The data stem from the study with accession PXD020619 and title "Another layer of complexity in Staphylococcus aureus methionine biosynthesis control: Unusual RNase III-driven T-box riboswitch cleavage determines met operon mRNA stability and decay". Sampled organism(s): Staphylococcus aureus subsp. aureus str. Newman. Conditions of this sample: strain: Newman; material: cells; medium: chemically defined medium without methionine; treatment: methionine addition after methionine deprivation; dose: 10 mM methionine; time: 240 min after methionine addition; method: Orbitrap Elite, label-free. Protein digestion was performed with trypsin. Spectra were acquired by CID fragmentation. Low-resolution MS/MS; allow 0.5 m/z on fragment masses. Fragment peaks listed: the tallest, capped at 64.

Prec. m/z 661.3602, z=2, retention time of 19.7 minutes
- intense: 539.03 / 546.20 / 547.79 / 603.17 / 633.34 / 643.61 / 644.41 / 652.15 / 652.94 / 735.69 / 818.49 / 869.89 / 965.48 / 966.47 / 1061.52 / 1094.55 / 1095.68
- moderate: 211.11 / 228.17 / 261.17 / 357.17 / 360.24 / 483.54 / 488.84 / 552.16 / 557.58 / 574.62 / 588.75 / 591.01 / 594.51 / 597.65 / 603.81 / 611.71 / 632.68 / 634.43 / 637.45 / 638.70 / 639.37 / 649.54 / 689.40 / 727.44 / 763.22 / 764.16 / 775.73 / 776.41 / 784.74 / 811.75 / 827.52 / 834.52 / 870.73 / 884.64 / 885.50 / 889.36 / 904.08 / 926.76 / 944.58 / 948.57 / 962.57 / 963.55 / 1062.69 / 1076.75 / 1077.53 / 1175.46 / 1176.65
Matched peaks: 1094.55 [y9], 652.15 [precursor-H2O^2+], 633.34 [y6], 1061.52 [b9], 965.48 [y8], 547.79 [y9^2+], 818.49 [y7], 1095.68 [y9 isotope], 966.47 [y8 isotope], 546.20 [y5], 228.17 [b2], 261.17 [y2], 1077.53 [y9-NH3], 962.57 [b8], 634.43 [y6 isotope], 1062.69 [b9 isotope], 357.17 [b3], 360.24 [y3], 776.41 [b6], 211.11 [b2-NH3], 1175.46 [b10], 483.54 [y8^2+], 689.40 [b5]
Candidate: VQEFK(cam)SSVVNK (confidence 0.90)
PTMs: carbamidomethylation on K5 | Monoisotopic mass: 1320.7038 Da | Intensity explained: 49% | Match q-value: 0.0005 | Neutral mass: 1320.706 Da